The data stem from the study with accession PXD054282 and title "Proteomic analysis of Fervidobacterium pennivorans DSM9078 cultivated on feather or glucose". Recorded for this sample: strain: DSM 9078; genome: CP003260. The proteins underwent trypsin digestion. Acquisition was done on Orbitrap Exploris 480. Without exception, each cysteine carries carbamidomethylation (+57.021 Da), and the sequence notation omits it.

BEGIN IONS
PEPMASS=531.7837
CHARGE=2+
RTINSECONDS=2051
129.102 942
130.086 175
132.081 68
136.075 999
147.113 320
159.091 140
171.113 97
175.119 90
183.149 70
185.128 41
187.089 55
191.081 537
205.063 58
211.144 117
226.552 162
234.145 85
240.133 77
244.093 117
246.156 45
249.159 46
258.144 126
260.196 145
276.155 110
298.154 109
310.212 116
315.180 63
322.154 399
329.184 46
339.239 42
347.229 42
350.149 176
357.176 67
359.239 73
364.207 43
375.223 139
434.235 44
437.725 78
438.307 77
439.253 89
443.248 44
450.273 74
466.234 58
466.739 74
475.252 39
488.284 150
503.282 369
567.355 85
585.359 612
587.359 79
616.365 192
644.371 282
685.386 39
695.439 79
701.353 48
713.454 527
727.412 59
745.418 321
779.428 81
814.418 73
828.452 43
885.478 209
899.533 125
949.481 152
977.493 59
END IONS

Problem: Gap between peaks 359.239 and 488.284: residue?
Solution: Between the peaks lies a gap of 129.045, matching glutamate (E), for which the residue mass is 129.043.

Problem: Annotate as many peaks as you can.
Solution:
  175.119 y_1 +R
  246.156 y_2 +A
  359.239 y_3 +L
  488.284 y_4 +E
  587.359 y_5 +V
  644.371 y_6 +G
  745.418 y_7 +T
  949.481 y_9 +GM[+15.9949]
  171.113 b_2 +IG
  727.412 y_7-18
  364.207 y_7-18^2
  828.452 y_8-64
  437.725 y_8-18^2
  885.478 y_9-64
  466.234 y_9-18^2

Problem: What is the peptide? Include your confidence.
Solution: IGM[+15.9949]TGVELAR 99%
Looks chimeric with: LKKDAEEYLGGEIK, 3+, precursor 531.62. Ions: y_1 147.113, y_2 260.196, y_5 503.282, y_6 616.365, b_6 685.386, y_7 779.428, b_8 977.493